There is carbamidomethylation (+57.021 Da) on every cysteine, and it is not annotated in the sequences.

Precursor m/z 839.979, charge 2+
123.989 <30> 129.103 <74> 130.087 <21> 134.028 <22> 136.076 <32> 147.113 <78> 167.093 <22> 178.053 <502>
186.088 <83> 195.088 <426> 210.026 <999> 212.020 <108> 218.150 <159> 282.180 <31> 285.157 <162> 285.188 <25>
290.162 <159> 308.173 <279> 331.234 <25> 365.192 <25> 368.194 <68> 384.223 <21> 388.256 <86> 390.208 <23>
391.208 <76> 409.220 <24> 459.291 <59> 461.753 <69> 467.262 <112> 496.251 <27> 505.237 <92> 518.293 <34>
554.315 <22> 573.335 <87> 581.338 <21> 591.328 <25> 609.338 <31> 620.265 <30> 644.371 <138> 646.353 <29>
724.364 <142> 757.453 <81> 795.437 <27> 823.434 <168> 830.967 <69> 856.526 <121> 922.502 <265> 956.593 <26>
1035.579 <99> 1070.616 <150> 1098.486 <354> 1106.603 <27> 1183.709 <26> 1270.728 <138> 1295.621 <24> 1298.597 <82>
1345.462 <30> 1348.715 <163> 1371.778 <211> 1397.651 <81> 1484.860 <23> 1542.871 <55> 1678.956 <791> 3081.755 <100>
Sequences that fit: {"HGITSLDVVIANAGIAK": 0.99}
Modifications: none | Molecular formula: C74H127N21O23 | Calculated mass: 1677.9414 Da | Bond coverage: 15 of 16
Assignments: 147.11 -> y_1; 218.15 -> y_2; 331.23 -> y_3; 388.26 -> y_4; 459.29 -> y_5; 573.34 -> y_6; 644.37 -> y_7; 757.45 -> y_8; 856.53 -> y_9; 1070.62 -> y_11; 1183.71 -> y_12; 1270.73 -> y_13; 1371.78 -> y_14; 1484.86 -> y_15; 195.09 -> b_2; 308.17 -> b_3; 409.22 -> b_4; 496.25 -> b_5; 609.34 -> b_6; 724.36 -> b_7; 823.43 -> b_8; 922.50 -> b_9; 461.75 -> b_9 2+; 1035.58 -> b_10; 518.29 -> b_10 2+; 1106.60 -> b_11; 646.35 -> b_13 2+; 1348.72 -> b_14; 129.10 -> y_1-H2O; 130.09 -> y_1-NH3; 290.16 -> b_3-H2O; 391.21 -> b_4-H2O; 591.33 -> b_6-H2O; 167.09 -> a_2; 581.34 -> a_6; 795.44 -> a_8; 830.97 -> parent-H2O 2+; 1678.96 -> parent; 186.09 -> AN internal

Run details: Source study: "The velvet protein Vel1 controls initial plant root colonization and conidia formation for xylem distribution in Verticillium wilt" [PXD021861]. The biological material was derived from Verticillium dahliae JR2. Conditions of this sample: strain: JR2; material: mycelium; medium: potato dextrose medium; time: 72 h growth; extract: GFP-Trap affinity pull-down. Enzyme: trypsin. Spectrometer: Q Exactive HF. The peak lists were processed by MaxQuant, which moves fragments of known charge to their 1+ m/z.